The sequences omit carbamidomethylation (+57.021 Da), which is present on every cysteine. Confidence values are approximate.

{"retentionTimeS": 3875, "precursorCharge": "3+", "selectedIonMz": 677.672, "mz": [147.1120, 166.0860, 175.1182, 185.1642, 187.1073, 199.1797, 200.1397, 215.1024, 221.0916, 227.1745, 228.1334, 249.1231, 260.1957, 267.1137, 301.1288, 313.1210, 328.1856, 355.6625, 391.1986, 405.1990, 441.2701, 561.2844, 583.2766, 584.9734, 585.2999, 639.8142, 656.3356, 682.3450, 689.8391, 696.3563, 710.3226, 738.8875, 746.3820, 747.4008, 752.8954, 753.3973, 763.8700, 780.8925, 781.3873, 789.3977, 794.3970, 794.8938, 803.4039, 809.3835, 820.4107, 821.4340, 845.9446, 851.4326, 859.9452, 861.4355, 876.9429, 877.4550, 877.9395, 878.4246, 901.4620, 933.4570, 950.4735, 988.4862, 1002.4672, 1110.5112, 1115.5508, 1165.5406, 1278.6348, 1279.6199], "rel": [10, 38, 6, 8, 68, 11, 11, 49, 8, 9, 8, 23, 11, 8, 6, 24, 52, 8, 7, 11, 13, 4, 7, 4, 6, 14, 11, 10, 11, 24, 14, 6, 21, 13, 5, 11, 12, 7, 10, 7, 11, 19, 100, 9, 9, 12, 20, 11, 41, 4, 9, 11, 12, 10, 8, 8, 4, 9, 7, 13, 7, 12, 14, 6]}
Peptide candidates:
1. DVLIYHKQEHDLNIM(ox)F (prob. 99%)
Formula: C92H139N23O27S
Calculated monoisotopic mass: 2029.9931 Da
Share of listed intensity explained: 57%
Cleavages seen: 8 of 15
Organism: Nasonia vitripennis
Residues whose order the peaks leave open: D1-V2, Y5-D11
Ions assigned:
m/z 166.0860: y1
m/z 313.1210: y2
m/z 215.1024: b2
m/z 328.1856: b3
m/z 441.2701: b4
m/z 689.8391: b11++
m/z 746.3820: b12++
m/z 803.4039: b13++
m/z 859.9452: b14++
m/z 933.4570: b15++
m/z 249.1231: y2-CH4SO
m/z 794.3970: b13-H2O++
m/z 794.8938: b13-NH3++
m/z 851.4326: b14-NH3++
m/z 187.1073: a2
m/z 656.3356: prec-CH4SO+++
m/z 199.1797: internal LI-CO
m/z 200.1397: internal LN-CO
m/z 227.1745: internal LI
m/z 228.1334: internal LN
m/z 301.1288: internal YH
Probably co-isolated: ETGREHVICEFLDADLK, charge 3, m/z 678.00; its peaks: y1 147.1120, y2 260.1957, y5 561.2844, b6 710.3226, b7 809.3835, y7 821.4340, y9 1110.5112

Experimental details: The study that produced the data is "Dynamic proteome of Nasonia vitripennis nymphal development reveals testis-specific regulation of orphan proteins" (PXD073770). Sample organism: Nasonia vitripennis. Protease for the digest: trypsin. Note that the instrument was Q Exactive HF.